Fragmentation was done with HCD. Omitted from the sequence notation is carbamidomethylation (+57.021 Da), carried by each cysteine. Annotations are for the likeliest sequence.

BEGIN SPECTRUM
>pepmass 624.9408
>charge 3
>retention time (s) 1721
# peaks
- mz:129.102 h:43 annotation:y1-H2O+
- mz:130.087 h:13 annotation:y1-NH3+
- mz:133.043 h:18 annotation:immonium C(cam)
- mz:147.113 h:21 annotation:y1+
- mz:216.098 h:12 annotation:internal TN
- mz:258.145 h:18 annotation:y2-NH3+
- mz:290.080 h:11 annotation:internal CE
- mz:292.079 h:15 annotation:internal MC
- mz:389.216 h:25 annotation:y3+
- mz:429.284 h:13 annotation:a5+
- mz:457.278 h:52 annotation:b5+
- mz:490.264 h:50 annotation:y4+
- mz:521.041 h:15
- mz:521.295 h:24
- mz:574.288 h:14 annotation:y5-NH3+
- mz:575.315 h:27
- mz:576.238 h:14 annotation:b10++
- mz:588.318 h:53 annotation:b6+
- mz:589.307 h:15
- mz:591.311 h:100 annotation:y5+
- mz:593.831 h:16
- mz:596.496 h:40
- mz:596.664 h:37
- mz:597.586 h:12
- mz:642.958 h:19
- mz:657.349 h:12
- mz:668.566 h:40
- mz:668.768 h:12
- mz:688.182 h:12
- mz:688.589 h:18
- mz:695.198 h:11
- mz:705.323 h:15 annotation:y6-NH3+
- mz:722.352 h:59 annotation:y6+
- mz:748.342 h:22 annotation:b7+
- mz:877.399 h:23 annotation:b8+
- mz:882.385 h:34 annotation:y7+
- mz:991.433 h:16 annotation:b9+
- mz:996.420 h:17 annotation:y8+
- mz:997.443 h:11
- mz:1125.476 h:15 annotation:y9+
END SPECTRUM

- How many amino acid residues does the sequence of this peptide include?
  The peptide is 16 residues long.

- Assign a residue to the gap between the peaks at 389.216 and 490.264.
  That is a gap of 101.048, so it matches threonine (T) (residue mass 101.048).

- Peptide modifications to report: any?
  No, none to report.

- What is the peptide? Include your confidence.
  - KSGAIMCENCMTTNQK, probability 99%

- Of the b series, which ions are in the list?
  b5, b6, b7, b8, b9 and b10.

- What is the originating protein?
  Transcriptional repressor p66-alpha (GATAD2A, Q86YP4), residues 432 to 447.